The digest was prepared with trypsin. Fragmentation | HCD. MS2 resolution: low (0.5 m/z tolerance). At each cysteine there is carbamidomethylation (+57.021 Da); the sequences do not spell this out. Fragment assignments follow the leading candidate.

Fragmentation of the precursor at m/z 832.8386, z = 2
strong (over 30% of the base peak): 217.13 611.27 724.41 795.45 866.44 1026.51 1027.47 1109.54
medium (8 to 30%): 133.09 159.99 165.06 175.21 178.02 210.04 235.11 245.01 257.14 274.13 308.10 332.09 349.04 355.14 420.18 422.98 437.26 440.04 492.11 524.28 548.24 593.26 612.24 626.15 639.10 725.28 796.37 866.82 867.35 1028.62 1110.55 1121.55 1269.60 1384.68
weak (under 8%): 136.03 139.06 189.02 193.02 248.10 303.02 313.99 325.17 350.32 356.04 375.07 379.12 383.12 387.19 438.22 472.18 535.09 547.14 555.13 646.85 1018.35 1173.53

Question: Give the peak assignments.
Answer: y1 +R at 175.21 | y2 +V at 274.13 | y3 +Y at 437.26 | y4 +S at 524.28 | y5 +S at 611.27 | y6 +L at 724.41 | y7 +A at 795.45 | y8 +A at 866.44 | y9 +C at 1026.51 | y10 +M[Oxidation] at 1173.53 | b2 +SE at 217.13 | b3 +D at 332.09 | b4 +C at 492.11 | b5 +M[Oxidation] at 639.10 | y2-NH3 at 257.14 | y3-NH3 at 420.18 | y5-H2O at 593.26 | b3-H2O at 313.99 | a2 at 189.02 | immonium Y at 136.03 | y5 isotope at 612.24 | y6 isotope at 725.28 | y7 isotope at 796.37 | y9 isotope at 1027.47

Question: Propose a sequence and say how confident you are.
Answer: SEDCM[Oxidation]CAALSSYVR, 99%

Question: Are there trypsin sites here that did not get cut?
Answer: No missed sites.